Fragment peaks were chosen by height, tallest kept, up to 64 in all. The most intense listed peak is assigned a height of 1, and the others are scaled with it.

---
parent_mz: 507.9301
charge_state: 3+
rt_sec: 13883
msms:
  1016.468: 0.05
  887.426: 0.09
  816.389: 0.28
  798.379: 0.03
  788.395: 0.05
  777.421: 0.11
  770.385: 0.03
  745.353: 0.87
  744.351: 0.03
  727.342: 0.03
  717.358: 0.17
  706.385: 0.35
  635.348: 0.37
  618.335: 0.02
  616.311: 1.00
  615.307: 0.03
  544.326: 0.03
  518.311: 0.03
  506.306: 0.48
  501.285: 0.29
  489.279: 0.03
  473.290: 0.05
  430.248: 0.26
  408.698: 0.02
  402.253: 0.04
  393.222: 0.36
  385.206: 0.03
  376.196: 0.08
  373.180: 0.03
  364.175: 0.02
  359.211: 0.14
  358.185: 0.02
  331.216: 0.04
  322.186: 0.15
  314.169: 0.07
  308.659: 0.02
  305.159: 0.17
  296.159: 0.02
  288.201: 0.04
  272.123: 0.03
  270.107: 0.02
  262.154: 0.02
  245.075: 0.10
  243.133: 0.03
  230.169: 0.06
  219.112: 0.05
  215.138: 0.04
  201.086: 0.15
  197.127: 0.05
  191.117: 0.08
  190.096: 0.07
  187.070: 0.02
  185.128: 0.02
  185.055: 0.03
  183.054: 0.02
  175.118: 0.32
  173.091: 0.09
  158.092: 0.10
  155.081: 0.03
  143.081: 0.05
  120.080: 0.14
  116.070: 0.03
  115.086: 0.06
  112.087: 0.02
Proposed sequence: (tmt)-EAADEAAELAFR (0.99)
Modified residues: a TMT 6/10/11-plex tag on the N-terminus; Calculated monoisotopic mass: 1520.7674 Da; Mass error: +0.7 ppm; Cleavages seen: 11 of 11; From protein: Cilia- and flagella-associated protein 53 (CFAP53, A8IRJ7); Protein's organism: Chlamydomonas reinhardtii; Residues whose order the peaks leave open: none
Matched peaks:
175.118 → y1 +R
322.186 → y2 +F
393.222 → y3 +A
506.306 → y4 +L
635.348 → y5 +E
706.385 → y6 +A
777.421 → y7 +A
359.211 → b1 +(tmt)-E
430.248 → b2 +A
501.285 → b3 +A
616.311 → b4 +D
745.353 → b5 +E
816.389 → b6 +A
887.426 → b7 +A
1016.468 → b8 +E
158.092 → y1-NH3
305.159 → y2-NH3
376.196 → y3-NH3
489.279 → y4-NH3
727.342 → b5-H2O
798.379 → b6-H2O
331.216 → a1
402.253 → a2
473.290 → a3
717.358 → a5
788.395 → a6
115.086 → internal AA-CO
143.081 → internal AA
173.091 → internal EA-CO
185.128 → internal LA
187.070 → internal AD
191.117 → internal AF-CO
201.086 → internal EA
215.138 → internal EL-CO
219.112 → internal AF
243.133 → internal EL
245.075 → internal DE
272.123 → internal EAA
296.159 → internal AEL-H2O
314.169 → internal AEL
385.206 → internal AAEL
112.087 → R-NH3 immonium
120.080 → F immonium
230.169 → intact tag

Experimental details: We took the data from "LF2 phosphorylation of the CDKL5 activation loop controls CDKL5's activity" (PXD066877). Biological source: Chlamydomonas reinhardtii. The study asks how the kinase CDKL5 (LF5) is activated by LF2 and how its loss changes cilia in Chlamydomonas. Purified flagella from wild type and lf5 mutant cells, along with CDKL5 mutant and rescued strains, were compared by TMT-labelled proteomics and phosphoproteomics. Each run holds a TMT mix of several strains. Digested with trypsin. Fragmentation type: HCD.